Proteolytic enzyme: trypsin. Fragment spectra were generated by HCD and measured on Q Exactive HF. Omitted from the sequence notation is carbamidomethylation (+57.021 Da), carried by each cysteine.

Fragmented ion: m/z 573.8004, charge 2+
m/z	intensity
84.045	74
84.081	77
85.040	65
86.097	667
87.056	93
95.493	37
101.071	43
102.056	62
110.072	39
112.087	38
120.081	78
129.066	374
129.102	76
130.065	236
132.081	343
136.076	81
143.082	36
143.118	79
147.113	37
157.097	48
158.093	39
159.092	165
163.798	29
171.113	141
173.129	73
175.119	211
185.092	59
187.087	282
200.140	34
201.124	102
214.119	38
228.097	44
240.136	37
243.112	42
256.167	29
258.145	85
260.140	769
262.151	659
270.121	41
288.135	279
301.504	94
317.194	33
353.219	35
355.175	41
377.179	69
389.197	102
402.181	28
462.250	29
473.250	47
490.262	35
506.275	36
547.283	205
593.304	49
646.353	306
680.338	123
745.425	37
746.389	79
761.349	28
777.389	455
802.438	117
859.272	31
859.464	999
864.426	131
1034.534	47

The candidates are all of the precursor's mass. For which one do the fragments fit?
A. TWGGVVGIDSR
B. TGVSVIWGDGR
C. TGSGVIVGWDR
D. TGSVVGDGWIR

TWGGVVGIDSR (A). b and y ion matches: 11 for A, 2 for B, 1 for C and 1 for D.

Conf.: 0.99
Identified fragments:
imm(L/I)	86.097
imm(R-NH3)	112.087
int. GV-CO	129.102
int. GV	157.097
y1-NH3	158.093
imm(W)	159.092
y1	175.119
int. GGV	214.119
int. GVV	256.167
a2	260.140
y2	262.151
b2-H2O	270.121
b2	288.135
y3	377.179
b4	402.181
y4	490.262
y5	547.283
y6	646.353
y7	745.425
y8	802.438
y9	859.464
Looks chimeric with: LGLSPSFEAAR/2 at m/z 574.31, with b2 171.113, y3 317.194, y5 593.304, y6 680.338, y7 777.389, y8 864.426, y10 1034.534